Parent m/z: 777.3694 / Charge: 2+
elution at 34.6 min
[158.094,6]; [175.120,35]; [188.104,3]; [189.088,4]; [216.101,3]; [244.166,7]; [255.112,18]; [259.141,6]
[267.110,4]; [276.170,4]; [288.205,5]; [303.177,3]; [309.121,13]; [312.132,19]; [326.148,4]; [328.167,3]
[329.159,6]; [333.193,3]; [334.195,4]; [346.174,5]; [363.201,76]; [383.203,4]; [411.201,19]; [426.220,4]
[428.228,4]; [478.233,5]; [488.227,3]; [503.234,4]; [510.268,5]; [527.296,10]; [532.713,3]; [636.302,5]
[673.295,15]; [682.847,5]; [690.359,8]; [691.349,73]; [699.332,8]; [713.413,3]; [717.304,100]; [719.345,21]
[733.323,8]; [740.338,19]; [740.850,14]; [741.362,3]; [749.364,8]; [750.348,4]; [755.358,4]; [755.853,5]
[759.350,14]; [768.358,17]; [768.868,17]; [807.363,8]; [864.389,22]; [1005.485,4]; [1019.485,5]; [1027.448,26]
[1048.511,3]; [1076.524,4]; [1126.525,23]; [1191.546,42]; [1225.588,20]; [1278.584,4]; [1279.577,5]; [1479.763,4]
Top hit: (cam)-DRVVYGGNSADSTR (fair); or D(cam)RVVYGGNSADSTR (speculative)
Same sequence; the site is what is uncertain.
Marked peaks, taking the likeliest candidate:
ion	m/z
y3	363.201
y13²⁺	691.349
b11	1191.546
y1	175.120
y10	1027.448
y11	1126.525
y9	864.389
y12	1225.588
b3-NH3	411.201
b2-NH3	312.132
prec-NH3²⁺	768.868
prec-H2O²⁺	768.358
b4	527.296
y7-NH3	733.323
y8	807.363
b5	690.359
y2-NH3	259.141
b2	329.159
y1-NH3	158.094
b4-NH3	510.268
y13-NH3²⁺	682.847
y3-NH3	346.174
y6	636.302
b12 iso1	1279.577
y4	478.233
b12	1278.584
b10	1076.524
y2	276.170
b9	1005.485
b3	428.228
y7	750.348
int(ST)	189.088

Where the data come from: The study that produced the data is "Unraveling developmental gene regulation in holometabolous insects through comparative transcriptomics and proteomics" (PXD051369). The origin of the sample is Bombyx mori. Experimental condition: material: whole animal; time: egg, freshly laid (white); stage: egg. The protein sample was treated with trypsin for digestion. Spectra from Orbitrap Exploris 480, fragmentation method HCD.